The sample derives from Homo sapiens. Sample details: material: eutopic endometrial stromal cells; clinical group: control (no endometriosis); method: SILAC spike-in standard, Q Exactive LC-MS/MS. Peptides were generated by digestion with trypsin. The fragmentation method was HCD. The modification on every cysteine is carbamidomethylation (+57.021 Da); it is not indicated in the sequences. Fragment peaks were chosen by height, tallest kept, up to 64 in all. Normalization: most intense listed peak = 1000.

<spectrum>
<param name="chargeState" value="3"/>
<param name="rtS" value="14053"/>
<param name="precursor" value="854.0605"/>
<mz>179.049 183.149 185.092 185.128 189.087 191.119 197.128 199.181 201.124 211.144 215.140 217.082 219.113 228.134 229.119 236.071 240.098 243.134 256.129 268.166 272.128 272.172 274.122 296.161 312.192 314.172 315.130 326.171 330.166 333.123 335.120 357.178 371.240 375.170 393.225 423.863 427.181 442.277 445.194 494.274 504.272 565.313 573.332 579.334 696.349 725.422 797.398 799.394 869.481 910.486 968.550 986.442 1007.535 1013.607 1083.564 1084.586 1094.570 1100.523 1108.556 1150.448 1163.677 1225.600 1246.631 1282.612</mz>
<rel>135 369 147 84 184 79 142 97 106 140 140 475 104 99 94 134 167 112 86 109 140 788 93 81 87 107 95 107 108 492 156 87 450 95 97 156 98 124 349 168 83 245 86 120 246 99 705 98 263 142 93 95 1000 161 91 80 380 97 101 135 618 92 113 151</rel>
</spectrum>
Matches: {"TSTEDLM(ox)NLEQGMSPITMATFAR": "high"}
Chemical formula: C106H174N28O39S3; Theoretical neutral mass: 2559.1655 Da; Explained intensity: 32%; Backbone bonds with an ion: 10 of 22; Protein match: Filamin A-interacting protein 1-like (FILIP1L, Q4L180); Protein positions: 961-983; Precursor neutral mass: 2559.160 Da; Stretches of unproven order: T1-S2, T3-G12, F21-R23
Ion assignments: y9 1007.535 | y7 797.398 | y10 1094.570 | y6 696.349 | y5 565.313 | b2 189.087 | y4 494.274 | y8 910.486 | b3-H2O 272.128 | y3 393.225 | internal-LM(ox)N 375.170 | internal-EQG 315.130 | y11 1225.600 | internal-PIT 312.192 | internal-NLE 357.178 | y9 2+ 504.272